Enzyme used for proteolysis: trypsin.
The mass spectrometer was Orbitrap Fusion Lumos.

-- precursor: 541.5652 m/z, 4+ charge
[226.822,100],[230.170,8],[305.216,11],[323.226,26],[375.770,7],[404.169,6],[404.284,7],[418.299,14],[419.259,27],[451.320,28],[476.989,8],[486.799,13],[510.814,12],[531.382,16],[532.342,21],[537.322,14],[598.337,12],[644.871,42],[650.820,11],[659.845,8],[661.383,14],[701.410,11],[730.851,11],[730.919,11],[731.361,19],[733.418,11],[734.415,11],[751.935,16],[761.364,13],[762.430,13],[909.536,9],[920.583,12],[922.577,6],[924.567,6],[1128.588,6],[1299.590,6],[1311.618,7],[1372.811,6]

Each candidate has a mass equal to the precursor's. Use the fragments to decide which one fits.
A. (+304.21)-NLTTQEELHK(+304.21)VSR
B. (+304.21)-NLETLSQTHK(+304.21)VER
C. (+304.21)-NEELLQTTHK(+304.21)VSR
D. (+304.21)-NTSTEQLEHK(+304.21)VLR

Option B: (+304.21)-NLETLSQTHK(+304.21)VER.

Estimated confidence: 0.99
Identified fragments: 305.216: intact tag, 419.259: b1, 486.799: y5^2+, 532.342: b2, 537.322: y6^2+, 644.871: y8^2+, 661.383: b3, 701.410: y9^2+, 751.935: y10^2+, 762.430: b4